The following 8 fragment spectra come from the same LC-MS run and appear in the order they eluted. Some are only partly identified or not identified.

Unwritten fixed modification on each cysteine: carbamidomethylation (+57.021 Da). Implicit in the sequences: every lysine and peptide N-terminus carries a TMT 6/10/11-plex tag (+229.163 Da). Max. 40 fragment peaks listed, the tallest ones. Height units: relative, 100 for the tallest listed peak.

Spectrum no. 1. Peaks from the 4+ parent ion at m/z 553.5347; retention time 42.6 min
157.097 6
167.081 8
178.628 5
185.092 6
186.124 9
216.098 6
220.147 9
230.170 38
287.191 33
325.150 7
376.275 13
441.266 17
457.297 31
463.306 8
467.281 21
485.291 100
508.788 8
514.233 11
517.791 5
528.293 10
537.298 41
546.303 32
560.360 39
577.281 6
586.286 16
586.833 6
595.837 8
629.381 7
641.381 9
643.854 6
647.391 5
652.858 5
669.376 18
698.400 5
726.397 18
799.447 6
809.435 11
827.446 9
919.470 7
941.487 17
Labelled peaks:
376.275  y1
463.306  y2
560.360  y3
647.391  y4
586.286  y9 2+
287.191  b1
485.291  b3
669.376  b5
726.397  b6
827.446  b7
941.487  b8
629.381  y4-H2O
508.788  y8-H3PO4 2+
537.298  y9-H3PO4 2+
577.281  y9-H2O 2+
586.833  y10-H3PO4 2+
643.854  y11-H3PO4 2+
467.281  b3-H2O
809.435  b7-H2O
457.297  a3
641.381  a5
698.400  a6
799.447  a7
157.097  int. VG
167.081  int. PS-H2O
185.092  int. PS
216.098  int. TN
230.170  tag ion
Putative peptide: GPTPSGTNVGSS[Phospho]GRSPSK - 35%; else GPTPSGTNVGS[Phospho]SGRSPSK - 30%; else GPTPSGTNVGSSGRS[Phospho]PSK - 30%
Neutral mass: 2210.110 Da

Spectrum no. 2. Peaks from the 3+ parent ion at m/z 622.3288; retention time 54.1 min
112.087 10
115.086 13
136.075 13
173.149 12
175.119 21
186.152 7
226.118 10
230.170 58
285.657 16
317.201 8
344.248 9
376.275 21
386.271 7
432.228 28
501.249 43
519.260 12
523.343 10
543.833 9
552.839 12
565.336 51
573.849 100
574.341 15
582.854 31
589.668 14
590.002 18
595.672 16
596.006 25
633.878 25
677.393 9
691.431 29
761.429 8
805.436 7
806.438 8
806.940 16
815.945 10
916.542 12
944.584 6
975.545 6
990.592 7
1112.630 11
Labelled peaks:
376.275  y1
523.343  y2
691.431  y4
916.542  y6
633.878  y9 2+
317.201  b1
432.228  b2
501.249  b3-H3PO4
589.668  parent-H3PO4 3+
112.087  immonium R-NH3
230.170  tag ion
590.002  parent-H3PO4 3+ M+1
Putative peptide: SDS[Phospho]PPRPQPAFK - 99%
PTMs: phosphorylation on S3 | Molecular formula: C75[13C]8H132N19[15N]2O25P | Calculated monoisotopic mass: 1863.9650 Da | Bonds covered: 7 of 11 | Neutral mass: 1863.965 Da | Specificity: one end was not made by the enzyme

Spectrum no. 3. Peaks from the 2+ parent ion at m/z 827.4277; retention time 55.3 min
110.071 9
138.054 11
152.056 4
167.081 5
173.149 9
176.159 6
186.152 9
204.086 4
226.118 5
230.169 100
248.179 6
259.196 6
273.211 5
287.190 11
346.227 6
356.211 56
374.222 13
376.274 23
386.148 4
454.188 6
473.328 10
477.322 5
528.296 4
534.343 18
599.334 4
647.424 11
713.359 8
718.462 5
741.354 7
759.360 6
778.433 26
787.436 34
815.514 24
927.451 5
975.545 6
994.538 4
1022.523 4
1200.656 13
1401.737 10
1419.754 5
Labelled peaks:
376.274  y1
477.322  y2
534.343  y3
647.424  y4
718.462  y5
815.514  y6
975.545  y7
1200.656  y10
287.190  b1
454.188  b2
356.211  b2-H3PO4
741.354  b6-H3PO4
1022.523  b9-H3PO4
259.196  a1
778.433  parent-H3PO4 2+
226.118  int. PGA
386.148  int. PGAC
230.169  tag ion
Putative peptide: GS[Phospho]PGACPALGTK - 99%
PTMs: phosphorylation on S2 | Molecular formula: C62[13C]8H119N16[15N]2O23PS | Calculated monoisotopic mass: 1652.8363 Da | Bonds covered: 9 of 11 | Neutral mass: 1652.841 Da | Specificity: one end was not made by the enzyme

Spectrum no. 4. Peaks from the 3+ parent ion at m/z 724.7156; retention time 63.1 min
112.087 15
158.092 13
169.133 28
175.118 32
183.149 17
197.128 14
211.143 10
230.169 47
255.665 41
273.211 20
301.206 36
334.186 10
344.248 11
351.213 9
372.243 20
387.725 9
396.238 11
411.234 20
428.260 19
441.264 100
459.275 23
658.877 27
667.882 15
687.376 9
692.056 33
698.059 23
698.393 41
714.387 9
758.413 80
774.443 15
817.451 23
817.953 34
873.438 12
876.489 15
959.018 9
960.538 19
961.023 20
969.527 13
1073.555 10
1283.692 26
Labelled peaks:
175.118  y1
428.260  y4
687.376  y7
758.413  y8
873.438  y9
301.206  b1
372.243  b2
459.275  b3
158.092  y1-NH3
411.234  y4-NH3
441.264  b3-H2O
396.238  b6-H2O 2+
658.877  b11-H3PO4 2+
273.211  a1
344.248  a2
692.056  parent-H3PO4 3+
169.133  int. PV-CO
183.149  int. PL-CO
197.128  int. PV
211.143  int. PL
351.213  int. PPR
112.087  immonium R-NH3
230.169  tag ion
Putative peptide: AASPPRPLLS[Phospho]N[Deamidated]ASATPVGR - 85%
PTMs: phosphorylation on S10 and deamidation on N11 | Molecular formula: C88[13C]4H156N26[15N]O31P | Calculated monoisotopic mass: 2171.1303 Da | Bonds covered: 8 of 18 | Neutral mass: 2171.125 Da

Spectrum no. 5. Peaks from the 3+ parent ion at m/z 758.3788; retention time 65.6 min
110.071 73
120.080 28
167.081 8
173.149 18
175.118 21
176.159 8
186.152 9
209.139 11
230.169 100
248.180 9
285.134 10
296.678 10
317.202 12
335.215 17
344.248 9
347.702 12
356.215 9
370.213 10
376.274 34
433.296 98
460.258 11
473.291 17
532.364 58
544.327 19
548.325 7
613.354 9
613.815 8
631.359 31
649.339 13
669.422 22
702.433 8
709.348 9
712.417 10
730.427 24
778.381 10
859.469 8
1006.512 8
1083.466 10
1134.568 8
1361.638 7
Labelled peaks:
376.274  y1
433.296  y2
532.364  y3
669.422  y4
335.215  y4 2+
317.202  b1
473.291  b3
544.327  b4
631.359  b5
730.427  b6
859.469  b7
356.215  b2-H2O
613.354  b5-H2O
712.417  b6-H2O
702.433  a6
285.134  int. FH
110.071  immonium H
120.080  immonium F
230.169  tag ion
Putative peptide: SGVASVES[Phospho]SSGEAFHVGK - 40%; else SGVASVESS[Phospho]SGEAFHVGK - 30%; else SGVASVESSS[Phospho]GEAFHVGK - 25%
Neutral mass: 2272.115 Da

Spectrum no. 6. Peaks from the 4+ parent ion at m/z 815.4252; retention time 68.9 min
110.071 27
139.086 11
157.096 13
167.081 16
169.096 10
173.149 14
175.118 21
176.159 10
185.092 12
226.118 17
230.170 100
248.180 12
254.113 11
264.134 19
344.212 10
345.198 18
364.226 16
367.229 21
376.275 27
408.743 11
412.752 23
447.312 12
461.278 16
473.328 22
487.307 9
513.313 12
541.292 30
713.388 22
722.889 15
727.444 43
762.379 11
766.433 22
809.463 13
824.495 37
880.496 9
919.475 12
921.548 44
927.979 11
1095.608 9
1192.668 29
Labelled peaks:
175.118  y1
727.444  y6
364.226  y6 2+
824.495  y7
412.752  y7 2+
921.548  y8
461.278  y8 2+
1095.608  y10
1192.668  y11
344.212  b1
762.379  b9 2+
541.292  b3-H3PO4
713.388  b9-H3PO4 2+
927.979  b14-H3PO4 2+
157.096  int. PS-CO
167.081  int. PS-H2O
169.096  int. PA
185.092  int. PS
226.118  int. PQ
487.307  int. EK
230.170  tag ion
Putative peptide: NQS[Phospho]PTEAEKPASSSLPSSPPPQLLTR picked at isotope +1 - 90%
PTMs: phosphorylation on S3 | Molecular formula: C132[13C]8H232N35[15N]2O49P | Calculated monoisotopic mass: 3256.6746 Da | Bonds covered: 8 of 25 | Neutral mass: 3257.672 Da (M+1 peak)

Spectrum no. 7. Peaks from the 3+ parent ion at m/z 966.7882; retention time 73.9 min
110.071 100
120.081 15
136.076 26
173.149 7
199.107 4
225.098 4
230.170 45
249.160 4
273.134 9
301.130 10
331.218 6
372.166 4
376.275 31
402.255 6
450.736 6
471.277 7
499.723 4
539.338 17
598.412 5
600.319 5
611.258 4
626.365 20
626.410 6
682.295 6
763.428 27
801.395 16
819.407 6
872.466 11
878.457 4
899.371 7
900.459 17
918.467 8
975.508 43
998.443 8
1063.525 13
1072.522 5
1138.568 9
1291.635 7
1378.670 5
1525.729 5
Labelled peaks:
376.275  y1
539.338  y2
626.365  y3
763.428  y4
878.457  y5
975.508  y6
1138.568  y7
331.218  b1
402.255  b2
899.371  b6
998.443  b7
471.277  b3-H2O
600.319  b4-H2O
801.395  b6-H3PO4
900.459  b7-H3PO4
1063.525  b8-H3PO4
1291.635  b10-H3PO4
1378.670  b11-H3PO4
1525.729  b12-H3PO4
225.098  int. HS
273.134  int. HY-CO
301.130  int. HY
372.166  int. SFH
110.071  immonium H
120.081  immonium F
136.076  immonium Y
230.170  tag ion
Putative peptide: TASES[Phospho]NVYLN[Deamidated]SFHYPDHSYK - 70%; else TAS[Phospho]ESNVYLNSFHYPDHSYK picked at isotope +1 - 15%
Neutral mass: 2897.343 Da

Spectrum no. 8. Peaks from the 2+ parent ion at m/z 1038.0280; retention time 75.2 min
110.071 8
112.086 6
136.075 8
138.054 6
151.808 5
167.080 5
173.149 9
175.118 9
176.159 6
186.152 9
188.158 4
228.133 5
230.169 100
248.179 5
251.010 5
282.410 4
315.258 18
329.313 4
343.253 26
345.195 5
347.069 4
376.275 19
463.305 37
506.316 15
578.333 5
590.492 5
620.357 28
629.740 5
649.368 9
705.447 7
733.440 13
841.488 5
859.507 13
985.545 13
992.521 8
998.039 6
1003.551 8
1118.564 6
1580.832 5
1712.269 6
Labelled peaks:
376.275  y1
463.305  y2
578.333  y3
649.368  y4
859.507  y6
1003.551  y8
343.253  b1
506.316  b2
620.357  b3
733.440  b4
841.488  y6-H2O
985.545  y8-H2O
1118.564  b9-H3PO4
315.258  a1
705.447  a4
228.133  int. NI
136.075  immonium Y
230.169  tag ion
Putative peptide: IYNIS[Phospho]GN[Deamidated]GSPLADSK - 80%; else IYNISGNGS[Phospho]PLADSK picked at isotope +1 - 5%
Neutral mass: 2074.041 Da

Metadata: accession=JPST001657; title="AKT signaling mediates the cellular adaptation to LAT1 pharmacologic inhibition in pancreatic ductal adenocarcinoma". The biological source of the sample is Homo sapiens. Cleaved with trypsin. The mass spectrometer used for acquisition was Q Exactive.